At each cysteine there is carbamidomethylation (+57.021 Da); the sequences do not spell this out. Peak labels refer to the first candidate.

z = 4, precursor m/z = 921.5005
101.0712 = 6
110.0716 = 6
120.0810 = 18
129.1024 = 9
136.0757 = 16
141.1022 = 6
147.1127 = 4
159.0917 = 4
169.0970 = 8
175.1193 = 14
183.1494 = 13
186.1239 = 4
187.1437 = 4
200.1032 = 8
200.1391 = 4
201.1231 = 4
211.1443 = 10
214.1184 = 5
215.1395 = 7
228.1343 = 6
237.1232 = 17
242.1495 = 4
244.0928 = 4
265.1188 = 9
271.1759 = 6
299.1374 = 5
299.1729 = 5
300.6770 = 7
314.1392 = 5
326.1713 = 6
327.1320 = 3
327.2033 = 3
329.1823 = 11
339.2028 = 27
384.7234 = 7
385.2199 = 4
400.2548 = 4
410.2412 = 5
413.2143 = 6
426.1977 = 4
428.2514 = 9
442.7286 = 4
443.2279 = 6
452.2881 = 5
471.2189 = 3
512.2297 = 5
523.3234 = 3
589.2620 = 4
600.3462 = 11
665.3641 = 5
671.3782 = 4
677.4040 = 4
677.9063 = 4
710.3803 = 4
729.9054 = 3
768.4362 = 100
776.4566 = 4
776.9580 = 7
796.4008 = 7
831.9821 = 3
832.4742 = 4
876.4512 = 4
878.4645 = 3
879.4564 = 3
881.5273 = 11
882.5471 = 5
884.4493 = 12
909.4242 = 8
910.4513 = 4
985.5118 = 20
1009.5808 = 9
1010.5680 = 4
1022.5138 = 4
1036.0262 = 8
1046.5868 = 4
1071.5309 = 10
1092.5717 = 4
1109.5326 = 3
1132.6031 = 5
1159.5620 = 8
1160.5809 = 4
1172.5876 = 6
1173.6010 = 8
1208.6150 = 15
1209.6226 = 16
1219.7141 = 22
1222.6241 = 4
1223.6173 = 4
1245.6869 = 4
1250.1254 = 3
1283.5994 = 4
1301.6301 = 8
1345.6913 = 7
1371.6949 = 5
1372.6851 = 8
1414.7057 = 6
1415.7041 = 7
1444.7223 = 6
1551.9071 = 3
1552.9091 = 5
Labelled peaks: y1 (175.1193), y6 (600.3462), y6++ (300.6770), y7 (671.3782), y8 (768.4362), y8++ (384.7234), y9 (881.5273), y10 (1009.5808), y12 (1219.7141), b3 (200.1032), b4 (299.1729), b5 (413.2143), b8 (710.3803), b11 (1132.6031), b12 (1245.6869), b14++ (729.9054), b17-H2O++ (878.4645), b25-H2O++ (1223.6173), a2 (101.0712), a4 (271.1759), a5 (385.2199), internal-GAV (228.1343), internal-IVN (327.2033), internal-ASVA (329.1823), internal-PIQ (339.2028), internal-APIQ (410.2412), internal-PIQI (452.2881), immonium F (120.0810)
Likeliest peptide: AGAVNPTVKFFIVNIDSLSSSSSAAPIQIPAPASVAR
Match confidence: 90%
Also possible: none in contention
PTMs: none
Formula: C165H268N44O51
Explained intensity: 41%
Cleavages seen: 14 of 36
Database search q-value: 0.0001
Protein's organism: Mus musculus
Order not shown by the fragments: A1-A3, P6-V8, K9-F11, V13-N14, I15-A25, P26-I27, P32-A36

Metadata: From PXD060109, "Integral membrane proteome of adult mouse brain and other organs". The sample was sourced from Mus musculus. Experimental condition: genotype: wild type; material: kidney; extract: integral membrane fraction (carbonate-extracted); time: adult. Protein cleavage by trypsin.